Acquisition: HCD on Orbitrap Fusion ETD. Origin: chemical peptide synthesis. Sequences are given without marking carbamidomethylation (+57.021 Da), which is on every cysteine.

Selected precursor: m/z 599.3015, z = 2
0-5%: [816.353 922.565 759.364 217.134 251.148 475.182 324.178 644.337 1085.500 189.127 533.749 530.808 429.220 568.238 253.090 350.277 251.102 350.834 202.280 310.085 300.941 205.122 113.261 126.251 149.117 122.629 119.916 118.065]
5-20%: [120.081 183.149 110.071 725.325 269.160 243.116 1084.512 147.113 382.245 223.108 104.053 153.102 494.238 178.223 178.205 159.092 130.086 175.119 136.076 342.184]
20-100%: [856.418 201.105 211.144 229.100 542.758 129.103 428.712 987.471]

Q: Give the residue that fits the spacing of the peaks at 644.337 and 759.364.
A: Delta = 115.027; match: aspartate (D) (residue mass 115.027).

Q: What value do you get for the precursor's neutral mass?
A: M = (m/z − 1.00728) × 2 = 1196.588 Da.

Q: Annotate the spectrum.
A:
104.053  M immonium
110.071  H immonium
120.081  F immonium
183.149  a2
201.105  internal-PM-CO
211.144  b2
229.100  internal-PM
251.148  y2-H2O
269.160  y2
324.178  b3-H2O
342.184  b3
382.245  y3
428.712  y7++
429.220  y7++ iso1
475.182  internal-PDFD
494.238  y8++
533.749  b9++
542.758  y9++
644.337  y5
725.325  internal-PDFDLH
759.364  y6
816.353  b7
856.418  y7
987.471  y8
1084.512  y9
1085.500  y9 iso1

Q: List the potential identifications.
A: IPMPDFDLHL (prob. 99%)